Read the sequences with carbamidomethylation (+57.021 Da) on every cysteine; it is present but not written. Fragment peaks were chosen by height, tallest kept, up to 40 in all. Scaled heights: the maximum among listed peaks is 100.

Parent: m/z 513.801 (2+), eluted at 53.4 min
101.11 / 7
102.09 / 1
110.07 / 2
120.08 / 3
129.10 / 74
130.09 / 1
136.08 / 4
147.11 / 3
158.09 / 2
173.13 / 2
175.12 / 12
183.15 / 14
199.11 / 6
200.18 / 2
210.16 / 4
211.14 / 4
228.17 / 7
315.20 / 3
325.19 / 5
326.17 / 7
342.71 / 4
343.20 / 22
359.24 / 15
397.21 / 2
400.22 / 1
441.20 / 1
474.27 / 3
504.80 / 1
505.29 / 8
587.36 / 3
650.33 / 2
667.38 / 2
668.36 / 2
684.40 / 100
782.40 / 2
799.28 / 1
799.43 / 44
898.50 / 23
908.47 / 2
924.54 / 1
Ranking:
1) KVDPLDAIR, probability 99%
Molecular formula: C45H79N13O14; Explained intensity: 70%; Cleavages seen: 6 of 8; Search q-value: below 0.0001; Precursor neutral mass: 1025.587 Da
Identified fragments: y1 175.12, y3 359.24, y4 474.27, y6 684.40, y6++ 342.71, y7 799.43, y7++ 400.22, y8 898.50, b2 228.17, b3 343.20, b6 668.36, y1-NH3 158.09, y6-NH3 667.38, y7-NH3 782.40, b2-H2O 210.16, b2-NH3 211.14, b3-H2O 325.19, b3-NH3 326.17, a1 101.11, a2 200.18, a3 315.20, parent-H2O++ 504.80, parent-NH3++ 505.29, internal PLDA 397.21, internal DPLD 441.20

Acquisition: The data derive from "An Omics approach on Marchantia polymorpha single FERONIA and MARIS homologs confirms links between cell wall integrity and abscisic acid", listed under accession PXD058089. Sample source (organism): Marchantia polymorpha. The study compares Marchantia polymorpha knock-down mutants of the FERONIA homolog (Mpfer-1) and the MARIS homolog (Mpmri-1) with wild-type Tak-1 and Tak-2 by transcriptomics and proteomics. It asks how these cell wall integrity components regulate defense and abscisic acid responses. Sample details: run type: fraction series; material: thallus with rhizoids; pooled conditions: Tak-1, Tak-2, Mpfer-1, Mpmri-1; extract: strong cation exchange fractionation; fraction: SCX fraction 8. The proteins were cleaved with trypsin. Mass spectrometer Q Exactive Plus, fragmentation HCD.